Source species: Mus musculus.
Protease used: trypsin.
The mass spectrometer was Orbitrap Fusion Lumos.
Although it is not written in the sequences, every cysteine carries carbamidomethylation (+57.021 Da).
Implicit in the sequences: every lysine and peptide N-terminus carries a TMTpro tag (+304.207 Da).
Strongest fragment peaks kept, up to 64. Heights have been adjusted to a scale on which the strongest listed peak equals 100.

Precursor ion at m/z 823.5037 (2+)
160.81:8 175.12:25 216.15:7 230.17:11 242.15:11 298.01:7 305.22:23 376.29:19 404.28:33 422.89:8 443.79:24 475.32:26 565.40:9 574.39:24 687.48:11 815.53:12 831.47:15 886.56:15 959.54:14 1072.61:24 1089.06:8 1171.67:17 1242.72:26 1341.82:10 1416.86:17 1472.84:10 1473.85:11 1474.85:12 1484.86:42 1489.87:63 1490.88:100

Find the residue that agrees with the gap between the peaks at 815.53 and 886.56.
Peak-to-peak difference 71.03; matches alanine (A), residue mass 71.04.

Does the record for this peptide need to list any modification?
No, none.

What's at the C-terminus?
The residue is arginine (R).

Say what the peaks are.
y1 +R 175.12, y8 831.47, y9 +Q 959.54, y10 +L 1072.61, y11 +V 1171.67, y12 +A 1242.72, b1 +V 404.28, b2 +A 475.32, b3 +V 574.39, b4 +L 687.48, b5 +Q 815.53, b6 +A 886.56, a1 376.29, internal LQ 242.15, cleaved tag 305.22

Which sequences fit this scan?
VAVLQALASTVNR
Reliability: 99%

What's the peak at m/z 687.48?
m/z 687.48 is b4: the first 4 residues (VAVL), charge 1+.

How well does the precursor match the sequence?
m/z calculated: 823.4996. Resulting error: +4.9 ppm.

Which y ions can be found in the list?
y1, y8, y9, y10, y11 and y12.